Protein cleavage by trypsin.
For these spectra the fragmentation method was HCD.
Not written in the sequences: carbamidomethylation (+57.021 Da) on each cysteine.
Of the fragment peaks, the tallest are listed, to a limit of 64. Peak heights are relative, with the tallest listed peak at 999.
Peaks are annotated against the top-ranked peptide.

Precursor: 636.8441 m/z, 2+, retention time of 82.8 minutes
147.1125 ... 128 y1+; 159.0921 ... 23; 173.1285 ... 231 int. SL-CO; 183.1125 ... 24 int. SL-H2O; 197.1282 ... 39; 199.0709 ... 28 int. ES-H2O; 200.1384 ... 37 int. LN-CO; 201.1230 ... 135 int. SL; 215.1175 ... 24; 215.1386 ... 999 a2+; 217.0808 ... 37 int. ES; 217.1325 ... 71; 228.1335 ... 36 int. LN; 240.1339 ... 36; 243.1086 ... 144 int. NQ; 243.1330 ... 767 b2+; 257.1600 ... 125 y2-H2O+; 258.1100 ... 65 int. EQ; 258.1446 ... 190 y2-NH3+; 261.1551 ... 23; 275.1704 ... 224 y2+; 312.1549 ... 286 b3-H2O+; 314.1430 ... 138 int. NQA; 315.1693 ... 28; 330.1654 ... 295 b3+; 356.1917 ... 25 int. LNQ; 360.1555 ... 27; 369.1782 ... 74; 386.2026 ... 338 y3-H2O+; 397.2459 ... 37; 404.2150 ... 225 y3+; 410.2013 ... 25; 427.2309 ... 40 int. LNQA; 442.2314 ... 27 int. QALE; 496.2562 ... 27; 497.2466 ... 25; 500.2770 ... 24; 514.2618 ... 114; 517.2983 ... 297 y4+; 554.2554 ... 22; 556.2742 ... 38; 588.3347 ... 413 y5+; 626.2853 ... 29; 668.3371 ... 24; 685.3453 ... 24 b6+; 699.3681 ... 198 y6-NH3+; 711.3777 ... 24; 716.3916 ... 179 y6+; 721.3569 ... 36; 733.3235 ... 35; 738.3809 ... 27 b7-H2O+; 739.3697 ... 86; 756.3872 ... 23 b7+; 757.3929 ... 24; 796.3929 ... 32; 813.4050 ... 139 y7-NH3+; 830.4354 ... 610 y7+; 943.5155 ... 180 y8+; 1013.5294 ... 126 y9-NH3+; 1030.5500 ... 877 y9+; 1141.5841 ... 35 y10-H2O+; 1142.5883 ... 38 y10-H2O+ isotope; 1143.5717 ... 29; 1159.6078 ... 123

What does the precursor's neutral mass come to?
The m/z less the proton mass (1.00728), all multiplied by 2, is 1271.674 Da.

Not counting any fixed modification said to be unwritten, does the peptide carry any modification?
Modifications to report: none.

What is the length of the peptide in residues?
11 residues long.

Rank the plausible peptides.
LESLNQALEQK
ID confidence: 99%
Other possibilities: none in contention

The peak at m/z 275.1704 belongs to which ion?
The identity of the m/z 275.1704 peak is y2+: the last 2 residues (QK), charge 1+.

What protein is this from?
histidine kinase (B9G79_00935, A0A1Z3N440, Bdellovibrio bacteriovorus), residues 237 to 247.

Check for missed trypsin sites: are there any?
None were missed.